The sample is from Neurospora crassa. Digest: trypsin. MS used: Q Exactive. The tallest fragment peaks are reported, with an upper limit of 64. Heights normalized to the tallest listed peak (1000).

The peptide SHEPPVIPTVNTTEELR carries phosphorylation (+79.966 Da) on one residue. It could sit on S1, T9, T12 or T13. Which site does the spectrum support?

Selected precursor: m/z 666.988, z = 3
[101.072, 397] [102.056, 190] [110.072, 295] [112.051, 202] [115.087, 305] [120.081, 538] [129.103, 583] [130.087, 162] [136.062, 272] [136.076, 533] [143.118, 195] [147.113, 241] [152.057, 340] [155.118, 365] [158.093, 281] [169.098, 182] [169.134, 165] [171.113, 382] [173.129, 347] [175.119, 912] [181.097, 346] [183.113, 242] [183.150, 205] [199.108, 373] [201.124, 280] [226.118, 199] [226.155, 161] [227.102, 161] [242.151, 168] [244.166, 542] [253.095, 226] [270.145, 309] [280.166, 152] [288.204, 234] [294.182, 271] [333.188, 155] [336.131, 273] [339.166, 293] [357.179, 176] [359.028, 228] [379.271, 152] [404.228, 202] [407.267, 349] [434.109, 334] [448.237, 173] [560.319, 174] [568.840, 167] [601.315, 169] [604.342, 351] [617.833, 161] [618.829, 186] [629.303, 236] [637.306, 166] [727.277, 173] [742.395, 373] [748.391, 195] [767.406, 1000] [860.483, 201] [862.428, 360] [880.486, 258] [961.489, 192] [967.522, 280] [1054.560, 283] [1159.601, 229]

The ion evidence from b(3) at 434.109, b(6) at 727.277 and y(10) at 1159.601 matches a modified S1 and not a modification on T9. S1, not T12, is consistent with b(3) at 434.109, y(7) at 862.428 and y(10) at 1159.601. b(3) at 434.109, y(7) at 862.428 and y(10) at 1159.601 can be matched with the modification on S1, but not with it on T13. The peptide is S(+79.97)HEPPVIPTVNTTEELR, with the modification on S1.

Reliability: 0.99
Ions assigned:
102.056  Imm-E
110.072  Imm-H
158.093  y(1)-NH3
175.119  y(1)
288.204  y(2)
294.182  internal-PPV
336.131  b(3)-H3PO4
407.267  internal-PPVI
434.109  b(3)
629.303  b(6)-H3PO4
727.277  b(6)
742.395  b(7)-H3PO4
748.391  y(6)
862.428  y(7)
961.489  y(8)
1159.601  y(10)